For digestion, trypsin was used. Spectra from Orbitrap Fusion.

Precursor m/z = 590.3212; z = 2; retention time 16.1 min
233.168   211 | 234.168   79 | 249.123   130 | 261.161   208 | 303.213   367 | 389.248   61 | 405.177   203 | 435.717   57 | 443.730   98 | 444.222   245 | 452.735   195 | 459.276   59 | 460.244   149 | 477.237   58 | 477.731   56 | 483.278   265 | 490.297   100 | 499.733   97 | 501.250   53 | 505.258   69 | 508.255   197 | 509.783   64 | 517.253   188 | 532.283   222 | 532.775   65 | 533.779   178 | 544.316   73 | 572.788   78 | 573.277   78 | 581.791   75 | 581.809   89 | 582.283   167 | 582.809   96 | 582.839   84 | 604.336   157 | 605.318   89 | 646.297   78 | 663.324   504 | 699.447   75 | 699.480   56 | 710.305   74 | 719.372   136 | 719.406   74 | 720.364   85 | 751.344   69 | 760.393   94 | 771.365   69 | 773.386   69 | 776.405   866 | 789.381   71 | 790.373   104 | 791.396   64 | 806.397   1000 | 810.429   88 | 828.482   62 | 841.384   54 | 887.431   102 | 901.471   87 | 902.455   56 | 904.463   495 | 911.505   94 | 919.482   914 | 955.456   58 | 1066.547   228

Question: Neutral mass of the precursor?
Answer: It is 1178.628 Da, since (m/z − 1.00728) × 2 gives that value.

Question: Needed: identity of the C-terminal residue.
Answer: That is lysine (K).

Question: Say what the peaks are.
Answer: 233.17 [a2], 234.17 [a2 M+1], 261.16 [b2], 389.25 [y3], 460.24 [y8++], 490.30 [y4], 508.26 [b9-H2O++], 533.78 [y9++], 581.81 [prec-NH3++], 604.34 [y5], 719.37 [y6], 773.39 [b7-H2O], 789.38 [y7-NH3], 791.40 [b7], 806.40 [y7], 887.43 [b8-H2O], 901.47 [y8-H2O], 902.46 [y8-NH3], 919.48 [y8], 1066.55 [y9]

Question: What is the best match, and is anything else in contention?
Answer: IFLSDNTNKK
Chance of being right: 99%

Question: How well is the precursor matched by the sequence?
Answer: The m/z calculates to 590.3220, so the error is -1.4 ppm.

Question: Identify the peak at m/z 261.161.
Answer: What appears at m/z 261.161 is b2, namely the first 2 residues (IF), charge 1+.

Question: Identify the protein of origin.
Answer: Lipoprotein (BB050_02756, A0AAC9D0R8, Flavobacterium anhuiense), residues 317 to 326 (shared; other genes: 2).

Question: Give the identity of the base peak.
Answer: mz=806.397; ion=y7; description=the last 7 residues (SDNTNKK), charge 1+